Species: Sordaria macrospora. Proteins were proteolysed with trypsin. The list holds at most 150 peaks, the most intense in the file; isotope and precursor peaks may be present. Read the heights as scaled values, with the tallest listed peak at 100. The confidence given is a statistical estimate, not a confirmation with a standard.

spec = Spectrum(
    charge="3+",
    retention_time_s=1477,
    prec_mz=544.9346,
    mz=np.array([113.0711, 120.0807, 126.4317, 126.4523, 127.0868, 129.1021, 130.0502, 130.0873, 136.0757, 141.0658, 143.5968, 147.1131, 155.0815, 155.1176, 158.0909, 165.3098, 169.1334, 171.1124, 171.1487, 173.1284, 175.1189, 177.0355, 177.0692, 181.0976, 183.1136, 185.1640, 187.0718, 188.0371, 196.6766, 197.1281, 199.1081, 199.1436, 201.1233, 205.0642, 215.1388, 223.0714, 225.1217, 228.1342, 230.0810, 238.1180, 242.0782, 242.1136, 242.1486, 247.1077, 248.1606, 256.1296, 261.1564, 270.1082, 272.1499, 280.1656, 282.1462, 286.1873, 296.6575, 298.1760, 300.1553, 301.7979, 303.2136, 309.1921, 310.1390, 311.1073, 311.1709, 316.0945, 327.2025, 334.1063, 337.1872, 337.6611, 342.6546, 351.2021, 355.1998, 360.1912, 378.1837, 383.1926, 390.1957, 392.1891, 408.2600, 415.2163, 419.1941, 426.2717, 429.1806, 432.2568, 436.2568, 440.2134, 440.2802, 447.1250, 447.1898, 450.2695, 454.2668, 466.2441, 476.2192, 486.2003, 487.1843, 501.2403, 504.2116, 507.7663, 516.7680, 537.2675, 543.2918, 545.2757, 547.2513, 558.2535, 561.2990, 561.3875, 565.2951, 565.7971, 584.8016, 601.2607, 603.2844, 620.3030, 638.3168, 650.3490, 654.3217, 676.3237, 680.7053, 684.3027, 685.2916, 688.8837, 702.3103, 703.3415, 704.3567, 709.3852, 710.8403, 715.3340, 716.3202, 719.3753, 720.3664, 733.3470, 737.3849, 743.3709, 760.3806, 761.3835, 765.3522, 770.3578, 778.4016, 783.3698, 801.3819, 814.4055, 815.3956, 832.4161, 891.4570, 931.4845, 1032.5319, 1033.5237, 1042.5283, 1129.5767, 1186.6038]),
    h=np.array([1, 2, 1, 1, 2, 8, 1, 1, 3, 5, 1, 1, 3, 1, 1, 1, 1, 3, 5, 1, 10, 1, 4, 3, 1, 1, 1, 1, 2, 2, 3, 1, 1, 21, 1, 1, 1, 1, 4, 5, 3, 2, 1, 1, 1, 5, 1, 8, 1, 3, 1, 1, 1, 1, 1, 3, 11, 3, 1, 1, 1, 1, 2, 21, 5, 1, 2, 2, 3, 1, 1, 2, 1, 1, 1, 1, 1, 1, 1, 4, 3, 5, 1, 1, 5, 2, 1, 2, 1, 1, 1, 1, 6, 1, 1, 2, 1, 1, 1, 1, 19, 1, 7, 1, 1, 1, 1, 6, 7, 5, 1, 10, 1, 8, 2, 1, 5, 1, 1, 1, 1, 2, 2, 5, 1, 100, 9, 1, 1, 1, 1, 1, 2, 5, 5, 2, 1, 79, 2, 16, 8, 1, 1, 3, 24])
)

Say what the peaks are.
175.1189 y1, 303.2136 y2, 432.2568 y3, 561.2990 y4, 676.3237 y5, 733.3470 y6, 832.4161 y7, 931.4845 y8, 466.2441 y8++, 1032.5319 y9, 516.7680 y9++, 1129.5767 y10, 565.2951 y10++, 1186.6038 y11, 650.3490 y12++, 205.0642 b2, 334.1063 b3, 447.1898 b4, 504.2116 b5, 601.2607 b6, 702.3103 b7, 801.3819 b8, 158.0909 y1-NH3, 286.1873 y2-NH3, 143.5968 y2-NH3++, 543.2918 y4-H2O, 272.1499 y4-H2O++, 715.3340 y6-H2O, 716.3202 y6-NH3, 814.4055 y7-H2O, 815.3956 y7-NH3, 507.7663 y9-H2O++, 584.8016 y11-H2O++, 141.0658 b2-CH4SO, 270.1082 b3-CH4SO, 316.0945 b3-H2O, 383.1926 b4-CH4SO, 429.1806 b4-H2O, 440.2134 b5-CH4SO, 486.2003 b5-H2O, 537.2675 b6-CH4SO, 638.3168 b7-CH4SO, 684.3027 b7-H2O, 737.3849 b8-CH4SO, 783.3698 b8-H2O, 177.0692 a2, 419.1941 a4, 476.2192 a5, 127.0868 internal GP-CO, 155.0815 internal GP, 171.1124 internal IG, 171.1487 internal VV-CO, 173.1284 internal TV-CO, 181.0976 internal PT-H2O, 183.1136 internal TV-H2O, 187.0718 internal GE, 199.1081 internal PT, 199.1436 internal VV, 201.1233 internal TV, 238.1180 internal GPT-H2O, 256.1296 internal GPT, 280.1656 internal PTV-H2O, 282.1462 internal GEI-H2O, 298.1760 internal PTV, 300.1553 internal GEI, 355.1998 internal GPTV, 454.2668 internal PTVVG, 565.7971 y10++ M+1

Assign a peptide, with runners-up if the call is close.
1) M[Oxidation]GEIGPTVVGDEEKR	0.99

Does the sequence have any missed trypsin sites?
The enzyme failed to cut after K14, giving a count of 1.

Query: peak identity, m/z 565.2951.
mz=565.2951; ion=y10++; description=the last 10 residues (PTVVGDEEKR), charge 2+

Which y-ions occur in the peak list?
y1, y2, y3, y4, y5, y6, y7, y8, y9, y10, y11 and y12.

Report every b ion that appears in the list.
b2, b3, b4, b5, b6, b7 and b8.